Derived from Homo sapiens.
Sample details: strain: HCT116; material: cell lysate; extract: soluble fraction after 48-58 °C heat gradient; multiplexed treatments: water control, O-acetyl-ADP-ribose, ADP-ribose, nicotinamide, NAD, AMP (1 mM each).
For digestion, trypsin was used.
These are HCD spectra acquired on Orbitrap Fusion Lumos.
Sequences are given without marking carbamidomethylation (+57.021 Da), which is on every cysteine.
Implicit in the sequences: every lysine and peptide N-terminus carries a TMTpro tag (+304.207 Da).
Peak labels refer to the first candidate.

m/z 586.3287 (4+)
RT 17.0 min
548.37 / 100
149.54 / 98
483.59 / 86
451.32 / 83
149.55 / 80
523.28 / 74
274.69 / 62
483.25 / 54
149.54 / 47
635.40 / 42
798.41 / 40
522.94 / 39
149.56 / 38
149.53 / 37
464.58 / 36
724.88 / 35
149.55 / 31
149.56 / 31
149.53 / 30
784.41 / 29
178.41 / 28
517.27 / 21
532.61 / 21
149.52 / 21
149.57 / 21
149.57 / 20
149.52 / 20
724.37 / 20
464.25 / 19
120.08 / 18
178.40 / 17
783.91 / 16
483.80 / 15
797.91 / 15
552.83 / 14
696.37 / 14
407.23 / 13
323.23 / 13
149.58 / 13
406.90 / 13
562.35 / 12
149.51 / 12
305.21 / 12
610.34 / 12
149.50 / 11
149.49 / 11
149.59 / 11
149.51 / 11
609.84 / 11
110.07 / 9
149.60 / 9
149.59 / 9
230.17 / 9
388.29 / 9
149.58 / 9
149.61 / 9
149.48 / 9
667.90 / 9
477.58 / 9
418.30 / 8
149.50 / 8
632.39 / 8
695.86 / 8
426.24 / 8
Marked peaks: 451.32 -> y_1 +K | 548.37 -> y_2 +P | 274.69 -> y_2^2+ | 635.40 -> y_3 +S | 483.80 -> b_3^2+ +KND | 609.84 -> b_5^2+ +HD | 406.90 -> b_5^3+ | 695.86 -> b_7^2+ +GD | 464.25 -> b_7^3+ | 724.37 -> b_8^2+ +G | 483.25 -> b_8^3+ | 797.91 -> b_9^2+ +F | 110.07 -> imm(H) | 120.08 -> imm(F) | 305.21 -> intact tag | 407.23 -> b_5^3+ iso1 | 483.59 -> b_8^3+ iso1 | 610.34 -> b_5^2+ iso1 | 724.88 -> b_8^2+ iso1
Assignment: KNDHDGDGFISPK - very high
Calculated monoisotopic mass: 2341.2848 Da
Precursor error: +0.4 ppm
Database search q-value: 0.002
Protein: Peptidyl-prolyl cis-trans isomerase FKBP7 (FKBP7, Q9Y680)
Order not shown by the fragments: K1-D3, H4-D5, G6-D7